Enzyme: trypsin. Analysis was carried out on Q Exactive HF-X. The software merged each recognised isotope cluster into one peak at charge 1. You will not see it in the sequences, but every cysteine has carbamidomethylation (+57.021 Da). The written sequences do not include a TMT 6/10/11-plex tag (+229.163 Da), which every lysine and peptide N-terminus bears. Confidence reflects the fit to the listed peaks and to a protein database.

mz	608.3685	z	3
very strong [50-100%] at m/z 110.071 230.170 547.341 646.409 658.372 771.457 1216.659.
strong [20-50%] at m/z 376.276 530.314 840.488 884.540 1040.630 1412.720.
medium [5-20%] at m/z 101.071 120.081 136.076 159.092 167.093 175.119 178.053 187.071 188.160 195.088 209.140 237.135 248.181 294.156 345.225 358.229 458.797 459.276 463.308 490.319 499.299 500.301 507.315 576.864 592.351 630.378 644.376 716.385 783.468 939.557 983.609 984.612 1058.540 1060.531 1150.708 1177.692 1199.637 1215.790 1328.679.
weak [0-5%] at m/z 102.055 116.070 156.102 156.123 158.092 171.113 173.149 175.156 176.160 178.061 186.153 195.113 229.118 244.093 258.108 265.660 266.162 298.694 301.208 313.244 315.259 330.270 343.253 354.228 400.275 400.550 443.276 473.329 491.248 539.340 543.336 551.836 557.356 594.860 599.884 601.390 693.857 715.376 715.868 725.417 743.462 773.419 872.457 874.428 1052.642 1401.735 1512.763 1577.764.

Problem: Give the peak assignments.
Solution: imm(Q) at 101.071, imm(H) at 110.071, int GH-CO at 167.093, int GH at 195.088, int HV-CO at 209.140, tag ion at 230.170, int HV at 237.135, y3-NH3++ at 265.660, int VGH at 294.156, b1 at 358.229, y1 at 376.276, b2 at 459.276, y2 at 490.319, b3 at 530.314, y3 at 547.341, a4 at 630.378, y4 at 646.409, b4 at 658.372, a5 at 743.462, b5 at 771.457, y5 at 783.468, y6 at 840.488, b6 at 884.540, y7 at 939.557, b7 at 983.609, b8 at 1040.630, y8 at 1052.642, b9 at 1177.692

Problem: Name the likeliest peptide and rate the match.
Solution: QTAQLIVGHVGNK
Certainty: firm, 99%
Alternative assignments: none close

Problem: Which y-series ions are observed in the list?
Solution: y1, y2, y3, y4, y5, y6, y7 and y8.

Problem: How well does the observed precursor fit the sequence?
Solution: The computed m/z is 608.3683; the error is therefore +0.3 ppm.

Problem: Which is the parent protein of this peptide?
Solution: Constitutive coactivator of PPAR-gamma-like protein 2 (FAM120C, Q9NX05), residues 192 to 204.